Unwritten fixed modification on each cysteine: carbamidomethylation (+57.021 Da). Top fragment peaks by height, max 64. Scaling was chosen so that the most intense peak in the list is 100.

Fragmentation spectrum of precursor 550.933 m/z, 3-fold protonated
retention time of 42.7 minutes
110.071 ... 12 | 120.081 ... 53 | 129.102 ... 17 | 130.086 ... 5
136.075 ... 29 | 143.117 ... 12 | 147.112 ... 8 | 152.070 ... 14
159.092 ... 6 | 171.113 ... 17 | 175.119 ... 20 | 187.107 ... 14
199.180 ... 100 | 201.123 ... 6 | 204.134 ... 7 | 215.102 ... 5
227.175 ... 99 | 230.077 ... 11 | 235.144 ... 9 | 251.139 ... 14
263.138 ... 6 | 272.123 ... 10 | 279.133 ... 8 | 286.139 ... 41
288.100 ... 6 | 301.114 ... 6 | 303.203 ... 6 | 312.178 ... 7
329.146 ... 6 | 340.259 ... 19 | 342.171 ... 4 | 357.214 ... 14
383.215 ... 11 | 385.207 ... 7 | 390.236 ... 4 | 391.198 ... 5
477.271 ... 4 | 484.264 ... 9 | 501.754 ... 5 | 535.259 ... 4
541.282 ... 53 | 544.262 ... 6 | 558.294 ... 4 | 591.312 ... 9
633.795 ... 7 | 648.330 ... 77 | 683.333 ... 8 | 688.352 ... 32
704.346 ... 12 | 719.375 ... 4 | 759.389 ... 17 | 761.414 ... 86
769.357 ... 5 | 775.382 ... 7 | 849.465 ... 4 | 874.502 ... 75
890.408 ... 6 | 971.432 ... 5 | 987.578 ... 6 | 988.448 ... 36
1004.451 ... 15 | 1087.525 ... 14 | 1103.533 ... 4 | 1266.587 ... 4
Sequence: no reliable match

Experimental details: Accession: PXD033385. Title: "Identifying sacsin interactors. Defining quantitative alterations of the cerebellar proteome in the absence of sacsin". The study's record names Homo sapiens and Mus musculus. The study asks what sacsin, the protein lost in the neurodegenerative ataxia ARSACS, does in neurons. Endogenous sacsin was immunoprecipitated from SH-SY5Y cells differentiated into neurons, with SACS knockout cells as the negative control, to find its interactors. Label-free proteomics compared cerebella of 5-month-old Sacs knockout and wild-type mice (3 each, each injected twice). Experimental condition: strain: C57BL/6; material: cerebellum; genotype: wild type; extract: whole tissue lysate (8 M urea); method: Orbitrap Exploris 480. The peptides result from digestion with trypsin. Fragmented using HCD.